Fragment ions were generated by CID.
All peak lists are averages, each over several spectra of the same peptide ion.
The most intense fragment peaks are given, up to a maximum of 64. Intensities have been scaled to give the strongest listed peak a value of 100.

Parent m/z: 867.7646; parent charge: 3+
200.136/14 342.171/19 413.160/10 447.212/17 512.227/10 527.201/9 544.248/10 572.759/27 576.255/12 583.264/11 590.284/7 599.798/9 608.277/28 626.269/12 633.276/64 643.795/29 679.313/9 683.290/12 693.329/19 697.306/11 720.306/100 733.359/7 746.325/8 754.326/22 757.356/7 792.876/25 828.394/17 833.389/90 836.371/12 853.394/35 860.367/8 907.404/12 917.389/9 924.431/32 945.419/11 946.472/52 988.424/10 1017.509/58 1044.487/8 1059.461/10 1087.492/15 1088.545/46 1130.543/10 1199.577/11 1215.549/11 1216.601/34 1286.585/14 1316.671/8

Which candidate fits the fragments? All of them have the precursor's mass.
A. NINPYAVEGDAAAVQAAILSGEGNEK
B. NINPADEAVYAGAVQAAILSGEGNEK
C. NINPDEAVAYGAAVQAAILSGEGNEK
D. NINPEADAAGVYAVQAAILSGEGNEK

NINPDEAVAYGAAVQAAILSGEGNEK, choice C. Count the b and y ions that match: 13 for A, 16 for B, 18 for C and 14 for D.

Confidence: very high
Explained peaks:
| m/z | ion |
|---|---|
| 200.136 | a2 |
| 342.171 | b3 |
| 413.160 | internal PDEA |
| 447.212 | y4 |
| 512.227 | internal PDEAV |
| 576.255 | y5 |
| 583.264 | internal PDEAVA |
| 599.798 | y12-H2O++ |
| 633.276 | y6 |
| 683.290 | b6 |
| 720.306 | y7 |
| 754.326 | b7 |
| 833.389 | y8 |
| 836.371 | b8-NH3 |
| 853.394 | b8 |
| 907.404 | b9-NH3 |
| 924.431 | b9 |
| 946.472 | y9 |
| 1017.509 | y10 |
| 1087.492 | b10 |
| 1088.545 | y11 |
| 1130.543 | y23++ |
| 1199.577 | y12-NH3 |
| 1215.549 | b12 |
| 1216.601 | y12 |
| 1286.585 | b13 |